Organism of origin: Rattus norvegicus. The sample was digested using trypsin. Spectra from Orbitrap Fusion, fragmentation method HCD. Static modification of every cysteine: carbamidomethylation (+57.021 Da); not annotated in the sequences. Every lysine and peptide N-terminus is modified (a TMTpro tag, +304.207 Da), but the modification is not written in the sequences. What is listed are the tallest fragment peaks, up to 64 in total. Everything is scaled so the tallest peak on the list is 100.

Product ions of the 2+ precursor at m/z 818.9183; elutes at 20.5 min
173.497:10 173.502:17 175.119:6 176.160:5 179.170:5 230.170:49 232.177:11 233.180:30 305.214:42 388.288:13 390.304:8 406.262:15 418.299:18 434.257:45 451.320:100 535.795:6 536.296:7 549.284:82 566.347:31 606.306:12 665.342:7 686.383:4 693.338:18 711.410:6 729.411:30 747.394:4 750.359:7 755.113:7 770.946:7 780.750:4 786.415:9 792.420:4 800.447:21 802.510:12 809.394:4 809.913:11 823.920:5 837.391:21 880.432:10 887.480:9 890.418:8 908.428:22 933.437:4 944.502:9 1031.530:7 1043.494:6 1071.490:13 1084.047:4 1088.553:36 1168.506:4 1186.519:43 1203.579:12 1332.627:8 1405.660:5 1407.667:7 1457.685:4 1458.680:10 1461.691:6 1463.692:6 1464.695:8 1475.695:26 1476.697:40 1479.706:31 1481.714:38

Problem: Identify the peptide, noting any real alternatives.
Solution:
1. EDGSGSAYDK (confidence 99%)

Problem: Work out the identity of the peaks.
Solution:
- 451.32: y1
- 549.28: b2
- 434.26: b1
- 1186.52: b9
- 305.21: intact tag
- 1088.55: y8
- 566.35: y2
- 729.41: y3
- 908.43: b7
- 837.39: b6
- 800.45: y4
- 693.34: b4
- 406.26: a1
- 1071.49: b8
- 606.31: b3
- 1203.58: y9
- 809.91: precursor-H2O(2+)
- 880.43: a7
- 944.50: y6
- 887.48: y5
- 890.42: b7-H2O
- 750.36: b5
- 665.34: a4
- 1031.53: y7
- 1043.49: a8
- 809.39: a6
- 1168.51: b9-H2O

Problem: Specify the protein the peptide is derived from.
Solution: Ras-related GTP-binding protein (Rragc, A0ABK0LH83), residues 337 to 346.

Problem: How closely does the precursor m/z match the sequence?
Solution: The calculated m/z comes out at 818.9191, for an error of -1.0 ppm.

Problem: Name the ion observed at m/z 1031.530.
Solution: m/z 1031.530 represents y7, namely the last 7 residues (SGSAYDK), charge 1+.

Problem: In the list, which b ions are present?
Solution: b1, b2, b3, b4, b5, b6, b7, b8 and b9.